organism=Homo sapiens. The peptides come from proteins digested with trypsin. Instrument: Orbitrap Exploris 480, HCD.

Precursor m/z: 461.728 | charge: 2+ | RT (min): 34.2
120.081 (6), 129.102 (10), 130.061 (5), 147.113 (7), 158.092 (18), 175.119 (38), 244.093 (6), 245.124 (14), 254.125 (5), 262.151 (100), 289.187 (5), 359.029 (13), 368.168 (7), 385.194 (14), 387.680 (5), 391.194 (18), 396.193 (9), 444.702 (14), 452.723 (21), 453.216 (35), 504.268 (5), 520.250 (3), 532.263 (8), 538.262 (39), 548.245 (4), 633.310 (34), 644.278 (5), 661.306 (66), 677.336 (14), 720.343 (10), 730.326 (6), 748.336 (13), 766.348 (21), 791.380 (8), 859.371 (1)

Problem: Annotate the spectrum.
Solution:
120.08	imm. F
158.09	y1-NH3
175.12	y1
245.12	y2-NH3
262.15	y2
368.17	b4-NH3
385.19	b4
391.19	y3
396.19	y6-NH3²⁺
452.72	parent-H2O²⁺
453.22	parent-NH3²⁺
504.27	a5
520.25	y4-H2O
532.26	b5
538.26	y4
633.31	a6
644.28	b6-NH3
661.31	b6
677.34	y5-NH3
720.34	a7
730.33	b7-H2O
748.34	b7
791.38	y6-NH3

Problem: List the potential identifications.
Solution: GGNRFESR, probability 98%

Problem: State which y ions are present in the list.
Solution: y1, y2, y3 and y4.

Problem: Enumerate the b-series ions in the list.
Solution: b4, b5, b6 and b7.

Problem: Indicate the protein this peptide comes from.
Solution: Cold-inducible RNA-binding protein (CIRBP, Q14011), residues 124 to 131.